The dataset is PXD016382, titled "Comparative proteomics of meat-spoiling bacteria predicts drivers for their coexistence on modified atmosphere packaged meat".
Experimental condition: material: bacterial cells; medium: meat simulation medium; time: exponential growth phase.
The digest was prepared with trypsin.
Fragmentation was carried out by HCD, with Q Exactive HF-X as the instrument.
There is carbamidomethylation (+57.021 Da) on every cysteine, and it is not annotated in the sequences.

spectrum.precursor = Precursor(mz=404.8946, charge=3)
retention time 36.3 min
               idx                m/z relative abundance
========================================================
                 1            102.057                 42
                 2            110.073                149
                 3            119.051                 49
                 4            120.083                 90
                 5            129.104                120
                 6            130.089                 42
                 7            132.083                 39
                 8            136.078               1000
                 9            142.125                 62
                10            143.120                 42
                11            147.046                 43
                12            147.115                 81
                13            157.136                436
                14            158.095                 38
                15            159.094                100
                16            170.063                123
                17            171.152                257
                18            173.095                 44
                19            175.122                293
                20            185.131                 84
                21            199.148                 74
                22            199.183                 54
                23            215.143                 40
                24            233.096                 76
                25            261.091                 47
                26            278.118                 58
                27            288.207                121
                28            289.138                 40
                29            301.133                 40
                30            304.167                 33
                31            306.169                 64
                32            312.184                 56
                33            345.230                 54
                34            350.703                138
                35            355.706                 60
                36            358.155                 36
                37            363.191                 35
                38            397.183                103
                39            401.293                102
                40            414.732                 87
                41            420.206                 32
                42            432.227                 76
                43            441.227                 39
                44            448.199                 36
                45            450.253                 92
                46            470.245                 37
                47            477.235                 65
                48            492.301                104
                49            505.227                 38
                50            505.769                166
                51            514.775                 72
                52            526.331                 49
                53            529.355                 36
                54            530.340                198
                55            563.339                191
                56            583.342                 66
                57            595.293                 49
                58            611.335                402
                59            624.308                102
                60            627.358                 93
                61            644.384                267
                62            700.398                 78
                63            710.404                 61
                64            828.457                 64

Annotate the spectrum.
[(157.136, "a2"), (175.122, "y1"), (563.339, "y5"), (505.769, "y10-H2O 2+"), (110.073, "immonium H"), (350.703, "y6 2+"), (492.301, "y4"), (450.253, "y9 2+"), (120.083, "immonium F"), (414.732, "y8 2+"), (185.131, "b2"), (700.398, "y6"), (514.775, "y10 2+"), (828.457, "y8"), (345.230, "y3"), (102.057, "immonium E"), (158.095, "y1-NH3"), (470.245, "b10 2+")]

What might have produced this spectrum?
AIEAGAHAFAVR [0.99]

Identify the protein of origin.
3-hydroxy-3-methylglutaryl coenzyme A reductase (mvaA, A0A2X0RX05, Brochothrix thermosphacta), residues 281 to 292 (other genes whose proteins hold it: 1).